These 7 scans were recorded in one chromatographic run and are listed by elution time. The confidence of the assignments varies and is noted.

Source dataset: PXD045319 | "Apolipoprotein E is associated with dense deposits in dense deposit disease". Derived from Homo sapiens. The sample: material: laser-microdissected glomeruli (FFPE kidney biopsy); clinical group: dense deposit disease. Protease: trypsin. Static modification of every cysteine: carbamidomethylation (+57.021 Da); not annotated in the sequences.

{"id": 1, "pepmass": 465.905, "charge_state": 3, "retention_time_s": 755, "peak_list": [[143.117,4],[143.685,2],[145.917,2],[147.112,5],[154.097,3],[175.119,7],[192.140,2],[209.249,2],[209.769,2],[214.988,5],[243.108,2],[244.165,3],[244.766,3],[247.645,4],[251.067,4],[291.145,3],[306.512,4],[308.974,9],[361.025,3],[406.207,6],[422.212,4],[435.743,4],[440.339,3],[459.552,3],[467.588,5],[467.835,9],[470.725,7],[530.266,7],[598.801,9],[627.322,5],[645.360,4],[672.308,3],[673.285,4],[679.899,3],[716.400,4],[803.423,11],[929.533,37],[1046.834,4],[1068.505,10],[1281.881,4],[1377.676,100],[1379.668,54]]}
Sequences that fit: {"QAKQESTEYRR": "85%"}
Modified residues: none
Share of listed intensity explained: 12%
Bond coverage: 6 of 10
From protein: Vimentin (VIM, P08670)
Location: 311-321
Fragment annotation: y1 175.12 | y3^2+ 247.65 | y6^2+ 406.21 | y7^2+ 470.73 | y9^2+ 598.80 | y8 1068.51

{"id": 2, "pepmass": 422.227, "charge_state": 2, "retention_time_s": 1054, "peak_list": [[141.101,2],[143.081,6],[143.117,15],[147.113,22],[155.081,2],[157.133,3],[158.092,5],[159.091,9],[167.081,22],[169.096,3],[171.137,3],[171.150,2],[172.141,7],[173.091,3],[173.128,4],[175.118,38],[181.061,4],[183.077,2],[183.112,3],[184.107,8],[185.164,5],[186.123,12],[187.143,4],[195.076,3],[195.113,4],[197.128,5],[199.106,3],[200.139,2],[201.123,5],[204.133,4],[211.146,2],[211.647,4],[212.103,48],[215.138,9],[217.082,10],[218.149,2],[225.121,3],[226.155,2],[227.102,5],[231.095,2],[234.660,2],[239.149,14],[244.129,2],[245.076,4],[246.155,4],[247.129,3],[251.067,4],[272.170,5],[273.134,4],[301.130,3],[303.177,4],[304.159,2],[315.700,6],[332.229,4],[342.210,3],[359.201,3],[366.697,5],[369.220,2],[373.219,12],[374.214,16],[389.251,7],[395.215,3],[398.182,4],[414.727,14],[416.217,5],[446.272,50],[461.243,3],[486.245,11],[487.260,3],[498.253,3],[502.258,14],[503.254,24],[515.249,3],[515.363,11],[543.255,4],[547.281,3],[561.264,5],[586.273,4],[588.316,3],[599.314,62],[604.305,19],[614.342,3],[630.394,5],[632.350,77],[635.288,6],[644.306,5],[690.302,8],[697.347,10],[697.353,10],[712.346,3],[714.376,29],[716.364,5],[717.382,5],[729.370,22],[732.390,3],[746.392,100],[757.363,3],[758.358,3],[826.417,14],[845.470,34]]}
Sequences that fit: {"PNWGGGKK": "99%"}
Modified residues: none
Share of listed intensity explained: 37%
Bond coverage: 6 of 7
From protein: Cysteine and glycine-rich protein 1 (CSRP1, P21291)
Location: 2-9
Fragment annotation: y1 147.11 | W immonium 159.09 | a2 184.11 | b2-NH3 195.08 | b2 212.10 | WGG internal 301.13 | y3 332.23 | y4 389.25 | b3 398.18 | y5 446.27 | y6 632.35 | b7 697.35 | y7-NH3 729.37 | y7 746.39

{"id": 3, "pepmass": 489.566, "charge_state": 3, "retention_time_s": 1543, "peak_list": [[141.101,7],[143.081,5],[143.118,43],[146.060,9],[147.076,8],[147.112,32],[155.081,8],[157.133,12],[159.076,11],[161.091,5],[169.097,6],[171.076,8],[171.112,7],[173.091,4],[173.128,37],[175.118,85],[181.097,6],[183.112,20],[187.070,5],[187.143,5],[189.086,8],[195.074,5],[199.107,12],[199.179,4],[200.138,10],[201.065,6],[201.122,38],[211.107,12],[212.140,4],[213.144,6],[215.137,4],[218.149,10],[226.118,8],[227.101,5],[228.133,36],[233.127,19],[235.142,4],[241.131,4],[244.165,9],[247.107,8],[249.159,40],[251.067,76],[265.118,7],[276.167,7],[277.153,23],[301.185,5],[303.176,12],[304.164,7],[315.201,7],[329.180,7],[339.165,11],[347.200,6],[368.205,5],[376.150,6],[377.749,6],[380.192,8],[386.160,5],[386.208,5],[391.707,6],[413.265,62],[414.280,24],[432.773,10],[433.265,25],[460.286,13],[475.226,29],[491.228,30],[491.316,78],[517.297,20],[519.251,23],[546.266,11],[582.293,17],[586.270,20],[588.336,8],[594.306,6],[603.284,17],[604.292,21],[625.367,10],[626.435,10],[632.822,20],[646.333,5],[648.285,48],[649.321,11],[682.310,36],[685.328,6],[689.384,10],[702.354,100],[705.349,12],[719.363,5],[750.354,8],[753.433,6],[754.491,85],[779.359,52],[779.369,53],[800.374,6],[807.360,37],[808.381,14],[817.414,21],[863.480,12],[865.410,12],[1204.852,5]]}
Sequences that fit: none found

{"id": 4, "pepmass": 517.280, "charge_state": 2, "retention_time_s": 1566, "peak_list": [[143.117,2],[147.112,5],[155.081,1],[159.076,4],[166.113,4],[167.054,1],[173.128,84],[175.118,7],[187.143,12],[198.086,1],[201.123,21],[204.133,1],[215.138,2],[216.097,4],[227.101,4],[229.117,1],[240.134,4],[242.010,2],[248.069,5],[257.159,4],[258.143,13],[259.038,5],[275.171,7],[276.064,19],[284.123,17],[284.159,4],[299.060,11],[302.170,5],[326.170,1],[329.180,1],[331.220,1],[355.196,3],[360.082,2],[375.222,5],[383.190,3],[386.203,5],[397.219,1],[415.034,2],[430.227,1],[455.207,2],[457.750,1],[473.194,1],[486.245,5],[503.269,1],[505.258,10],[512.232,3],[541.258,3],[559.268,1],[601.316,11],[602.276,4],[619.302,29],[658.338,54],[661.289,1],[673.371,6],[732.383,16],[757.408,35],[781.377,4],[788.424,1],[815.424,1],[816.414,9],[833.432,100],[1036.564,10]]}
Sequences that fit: {"TVTINTEQK": "99%"}
Modified residues: none
Share of listed intensity explained: 59%
Bond coverage: 6 of 8
From protein: Myosin light chain kinase, smooth muscle (MYLK, Q15746)
Location: 1451-1459
Fragment annotation: y1 147.11 | a2 173.13 | TI-CO internal 187.14 | NT-H2O internal 198.09 | b2 201.12 | TI internal 215.14 | NT internal 216.10 | y2-H2O 257.16 | y2-NH3 258.14 | y2 275.17 | b3-H2O 284.16 | b3 302.17 | TIN internal 329.18 | y3-H2O 386.20 | TINT internal 430.23 | y8-H2O^2+ 457.75 | NTEQ internal 473.19 | y4 505.26 | y5-NH3 602.28 | y5 619.30 | y6 732.38 | y7-H2O 815.42 | y7-NH3 816.41 | y7 833.43

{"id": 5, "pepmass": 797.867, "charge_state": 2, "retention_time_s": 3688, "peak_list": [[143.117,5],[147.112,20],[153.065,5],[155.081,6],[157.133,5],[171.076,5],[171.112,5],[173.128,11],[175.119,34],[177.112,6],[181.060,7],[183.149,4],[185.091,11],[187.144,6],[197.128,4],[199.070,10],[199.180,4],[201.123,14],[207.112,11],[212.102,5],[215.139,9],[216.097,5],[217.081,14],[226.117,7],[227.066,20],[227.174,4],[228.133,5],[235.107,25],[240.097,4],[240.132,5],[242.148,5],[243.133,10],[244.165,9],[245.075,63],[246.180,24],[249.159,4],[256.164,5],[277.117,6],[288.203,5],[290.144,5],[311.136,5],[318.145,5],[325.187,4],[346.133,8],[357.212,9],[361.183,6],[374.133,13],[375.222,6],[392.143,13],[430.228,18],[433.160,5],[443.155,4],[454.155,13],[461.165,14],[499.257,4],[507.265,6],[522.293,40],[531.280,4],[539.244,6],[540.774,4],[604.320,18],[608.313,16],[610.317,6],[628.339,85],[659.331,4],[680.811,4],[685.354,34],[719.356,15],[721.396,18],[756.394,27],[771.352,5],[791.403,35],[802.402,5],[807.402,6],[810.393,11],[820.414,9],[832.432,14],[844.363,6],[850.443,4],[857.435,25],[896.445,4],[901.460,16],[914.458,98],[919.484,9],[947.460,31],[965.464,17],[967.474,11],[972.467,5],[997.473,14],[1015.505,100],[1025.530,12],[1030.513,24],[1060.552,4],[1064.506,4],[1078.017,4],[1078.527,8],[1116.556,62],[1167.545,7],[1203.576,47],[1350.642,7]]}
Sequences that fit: {"EDFSTTGTAYFEVK": "99%"}
Modified residues: none
Share of listed intensity explained: 48%
Bond coverage: 12 of 13
From protein: Complement C5 (C5, P01031)
Location: 207-220
Fragment annotation: y1 147.11 | FS-CO internal 207.11 | a2 217.08 | b2-H2O 227.07 | FS internal 235.11 | b2 245.08 | y2 246.18 | FE internal 277.12 | YF internal 311.14 | y3-H2O 357.21 | b3-H2O 374.13 | y3 375.22 | b3 392.14 | b4-H2O 461.17 | y4 522.29 | YFEV internal 539.24 | y5 685.35 | y6 756.39 | y7 857.44 | y8-H2O 896.45 | y8 914.46 | y9 1015.51 | y10 1116.56 | y11 1203.58 | y12 1350.64

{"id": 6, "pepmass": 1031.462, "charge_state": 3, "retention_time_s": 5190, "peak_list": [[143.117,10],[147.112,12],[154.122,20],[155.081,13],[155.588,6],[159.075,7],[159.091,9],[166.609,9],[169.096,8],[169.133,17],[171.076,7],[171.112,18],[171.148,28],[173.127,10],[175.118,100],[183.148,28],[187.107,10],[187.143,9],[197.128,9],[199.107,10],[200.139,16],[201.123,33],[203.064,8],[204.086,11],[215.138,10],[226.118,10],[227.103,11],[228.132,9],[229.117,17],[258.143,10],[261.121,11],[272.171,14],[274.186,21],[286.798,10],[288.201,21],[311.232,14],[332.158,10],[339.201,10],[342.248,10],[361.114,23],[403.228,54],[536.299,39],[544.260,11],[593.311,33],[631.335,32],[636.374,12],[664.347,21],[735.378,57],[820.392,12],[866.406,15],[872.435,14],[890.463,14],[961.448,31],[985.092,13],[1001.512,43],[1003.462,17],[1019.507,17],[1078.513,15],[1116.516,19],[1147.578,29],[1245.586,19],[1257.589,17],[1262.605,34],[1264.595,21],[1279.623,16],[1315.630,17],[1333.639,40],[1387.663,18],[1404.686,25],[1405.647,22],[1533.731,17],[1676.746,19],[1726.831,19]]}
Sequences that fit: not identified

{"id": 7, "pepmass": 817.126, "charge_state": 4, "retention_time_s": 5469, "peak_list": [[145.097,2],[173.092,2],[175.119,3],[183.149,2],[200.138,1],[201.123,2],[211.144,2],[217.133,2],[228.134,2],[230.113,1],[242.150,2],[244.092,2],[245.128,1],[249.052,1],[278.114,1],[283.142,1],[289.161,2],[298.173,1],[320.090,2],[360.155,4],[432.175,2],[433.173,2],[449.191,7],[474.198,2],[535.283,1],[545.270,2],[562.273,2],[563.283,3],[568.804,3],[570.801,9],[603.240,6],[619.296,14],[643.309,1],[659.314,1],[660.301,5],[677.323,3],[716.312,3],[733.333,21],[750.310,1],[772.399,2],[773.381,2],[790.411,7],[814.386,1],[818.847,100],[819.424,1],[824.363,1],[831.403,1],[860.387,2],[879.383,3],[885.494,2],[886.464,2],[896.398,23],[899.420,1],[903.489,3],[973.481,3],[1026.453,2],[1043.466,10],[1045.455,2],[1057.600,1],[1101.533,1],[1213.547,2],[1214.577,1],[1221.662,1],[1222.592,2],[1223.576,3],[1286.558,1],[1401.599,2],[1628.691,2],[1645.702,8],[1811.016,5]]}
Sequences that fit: {"TAGYGINILGM(+15.99)DPLSTPFDNEFYNGLCNR": "99%"}
Modified residues: oxidation on M11
Share of listed intensity explained: 54%
Bond coverage: 18 of 28
From protein: Complement component C9 (C9, P02748)
Location: 155-183
Fragment annotation: a2 145.10 | b2 173.09 | y1 175.12 | PL-CO internal 183.15 | IN-CO internal 200.14 | LS internal 201.12 | PL internal 211.14 | PF-CO internal 217.13 | IN internal 228.13 | b3 230.11 | NE internal 244.09 | PF internal 245.13 | YN internal 278.11 | y2 289.16 | GM(+15.99)D internal 320.09 | PFD internal 360.16 | LGM(+15.99)D internal 433.17 | y3 449.19 | PFDN internal 474.20 | a6 535.28 | b6-H2O 545.27 | y4 562.27 | b6 563.28 | PFDNE internal 603.24 | y5 619.30 | b7-H2O 659.31 | b7-NH3 660.30 | b7 677.32 | y6-NH3 716.31 | y6 733.33 | PFDNEF internal 750.31 | b8-H2O 772.40 | b8-NH3 773.38 | b8 790.41 | y7-NH3 879.38 | b9-H2O 885.49 | b9-NH3 886.46 | y7 896.40 | b9 903.49 | y8-NH3 1026.45 | y8 1043.47 | b12 1222.59 | y10 1286.56 | y11 1401.60 | y13-NH3 1628.69 | y13 1645.70